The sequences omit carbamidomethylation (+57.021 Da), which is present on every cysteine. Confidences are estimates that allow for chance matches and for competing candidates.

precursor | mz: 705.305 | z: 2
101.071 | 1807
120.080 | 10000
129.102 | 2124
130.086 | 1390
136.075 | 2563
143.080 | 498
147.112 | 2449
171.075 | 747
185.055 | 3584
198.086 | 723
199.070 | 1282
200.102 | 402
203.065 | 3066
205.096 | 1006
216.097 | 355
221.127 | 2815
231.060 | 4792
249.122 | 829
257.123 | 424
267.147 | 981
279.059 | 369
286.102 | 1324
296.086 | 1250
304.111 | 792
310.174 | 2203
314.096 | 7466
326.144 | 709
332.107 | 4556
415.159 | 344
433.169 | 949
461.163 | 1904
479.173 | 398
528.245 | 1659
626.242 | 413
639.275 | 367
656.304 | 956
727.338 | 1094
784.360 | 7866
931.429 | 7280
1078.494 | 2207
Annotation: 147.112 -> y1+; 310.174 -> y2+; 528.245 -> y4+; 656.304 -> y5+; 727.338 -> y6+; 784.360 -> y7+; 931.429 -> y8+; 1078.494 -> y9+; 231.060 -> b2+; 332.107 -> b3+; 479.173 -> b4+; 626.242 -> b5+; 129.102 -> y1-H2O+; 130.086 -> y1-NH3+; 639.275 -> y5-NH3+; 314.096 -> b3-H2O+; 461.163 -> b4-H2O+; 203.065 -> a2+; 304.111 -> a3+; 198.086 -> int. QS-H2O; 200.102 -> int. AQ; 205.096 -> int. FG; 216.097 -> int. QS; 221.127 -> int. TF-CO; 249.122 -> int. TF; 257.123 -> int. GAQ; 101.071 -> immonium Q; 120.080 -> immonium F; 136.075 -> immonium Y
First choice: DDTFFGAQSMYK
Confidence: almost certain
Modified residues: none; Theoretical neutral mass: 1408.5969 Da; Matched intensity: 86%; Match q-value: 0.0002; Protein match: Fatty acid synthase (Bm2014, A0A4E9F532); Order taken from the database: S9-M10

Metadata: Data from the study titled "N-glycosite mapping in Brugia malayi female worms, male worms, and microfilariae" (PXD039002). Sample from Brugia malayi. Conditions of this sample: material: whole worms; time: adult female; treatment: PNGase F deglycosylation in 18O water; extract: total tryptic peptides (no enrichment). The protein sample was treated with trypsin for digestion. The instrument in this experiment was Q Exactive; ions were fragmented by HCD.